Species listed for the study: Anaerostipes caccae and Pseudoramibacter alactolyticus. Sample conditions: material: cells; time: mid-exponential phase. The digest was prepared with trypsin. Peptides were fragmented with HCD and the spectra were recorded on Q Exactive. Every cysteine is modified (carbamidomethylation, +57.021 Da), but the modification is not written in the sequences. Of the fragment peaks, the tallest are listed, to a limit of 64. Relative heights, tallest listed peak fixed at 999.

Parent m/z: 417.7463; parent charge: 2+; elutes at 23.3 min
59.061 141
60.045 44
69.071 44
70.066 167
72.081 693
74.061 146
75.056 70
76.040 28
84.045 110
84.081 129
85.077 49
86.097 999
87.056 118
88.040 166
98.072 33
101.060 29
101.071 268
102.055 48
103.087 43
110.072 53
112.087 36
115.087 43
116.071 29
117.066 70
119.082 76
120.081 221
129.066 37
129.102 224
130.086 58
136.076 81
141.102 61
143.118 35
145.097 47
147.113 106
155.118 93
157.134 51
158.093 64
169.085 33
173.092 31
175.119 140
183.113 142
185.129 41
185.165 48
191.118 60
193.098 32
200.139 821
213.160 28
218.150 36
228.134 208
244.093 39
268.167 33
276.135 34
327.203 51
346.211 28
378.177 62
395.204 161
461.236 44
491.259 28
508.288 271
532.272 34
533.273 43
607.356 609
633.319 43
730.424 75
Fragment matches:
y1 +R: 175.119
y3 +GY: 395.204
y4 +L: 508.288
y5 +V: 607.356
b2 +NI: 228.134
b3 +V: 327.203
y1-NH3: 158.093
y3-NH3: 378.177
y4-NH3: 491.259
a1: 87.056
a2: 200.139
int. IV-CO: 185.165
int. IV: 213.160
immonium V: 72.081
immonium L/I: 86.097
immonium R-NH3: 112.087
immonium Y: 136.076
Candidate peptides:
- NIVLGYR (0.95)
Chemical formula: C38H63N11O10; Monoisotopic mass: 833.4759 Da; Precursor error: +2.5 ppm; Share of listed intensity explained: 56%; Bonds covered: 4 of 6; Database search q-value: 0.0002; Neutral mass: 833.478 Da